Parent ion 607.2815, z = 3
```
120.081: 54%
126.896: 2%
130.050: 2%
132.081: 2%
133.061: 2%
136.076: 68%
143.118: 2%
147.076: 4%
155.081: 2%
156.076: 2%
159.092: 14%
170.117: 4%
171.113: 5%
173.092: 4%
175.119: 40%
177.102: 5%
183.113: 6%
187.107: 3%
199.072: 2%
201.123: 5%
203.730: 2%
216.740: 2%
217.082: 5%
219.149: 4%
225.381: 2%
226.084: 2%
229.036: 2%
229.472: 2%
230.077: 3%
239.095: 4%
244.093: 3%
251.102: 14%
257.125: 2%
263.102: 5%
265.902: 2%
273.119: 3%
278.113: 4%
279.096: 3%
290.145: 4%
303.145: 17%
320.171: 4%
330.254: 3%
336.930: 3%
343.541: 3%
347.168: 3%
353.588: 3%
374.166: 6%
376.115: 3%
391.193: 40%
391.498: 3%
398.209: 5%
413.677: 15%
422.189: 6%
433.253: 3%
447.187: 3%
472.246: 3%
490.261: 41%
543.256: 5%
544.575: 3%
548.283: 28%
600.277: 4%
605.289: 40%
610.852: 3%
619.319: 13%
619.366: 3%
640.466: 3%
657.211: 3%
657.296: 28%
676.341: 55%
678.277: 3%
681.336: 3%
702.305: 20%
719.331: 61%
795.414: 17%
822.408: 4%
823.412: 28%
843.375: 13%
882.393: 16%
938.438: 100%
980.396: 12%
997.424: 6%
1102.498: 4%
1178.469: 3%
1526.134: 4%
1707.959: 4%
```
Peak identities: {"y1": 175.119, "y2": 290.145, "y3": 391.193, "y4": 490.261, "y5": 605.289, "y5^2": 303.145, "y6": 719.331, "y7": 882.393, "y8": 997.424, "b2": 320.171, "b3": 433.253, "b4": 548.283, "b5": 619.319, "b6": 676.341, "b7": 823.412, "b8": 938.438, "y2-NH3": 273.119, "y3-NH3": 374.166, "y4-H2O": 472.246, "y6-NH3": 702.305, "y8-NH3": 980.396, "a7": 795.414, "internal-VT-H2O": 183.113, "internal-TD-H2O": 199.072, "internal-VT": 201.123, "internal-TD": 217.082, "internal-ND": 230.077, "internal-DAG": 244.093, "internal-DY-CO": 251.102, "internal-FD": 263.102, "internal-YN": 278.113, "internal-DY": 279.096, "immonium F": 120.081, "immonium Y": 136.076}
Best hit: YRIDAGFDYNDVTDR
Conf.: very strong, 99%
Precursor error: +3.0 ppm | Explained intensity: 77% | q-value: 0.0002 | Measured neutral mass: 1818.823 Da | Order taken from the database: Y1-R2

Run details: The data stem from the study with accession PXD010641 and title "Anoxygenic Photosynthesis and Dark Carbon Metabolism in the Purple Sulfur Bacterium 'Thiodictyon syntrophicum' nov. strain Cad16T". Organism(s): Candidatus Thiodictyon syntrophicum str. Cad16. Conditions of this sample: strain: Cad16T; genome: GCA_002813775.1; material: cells from in situ dialysis bag culture; medium: autotrophic Pfennig's medium II; setting: Lake Cadagno chemocline, in situ. The protein sample was treated with trypsin for digestion. The fragmentation method was HCD, and the measurements were made on Q Exactive.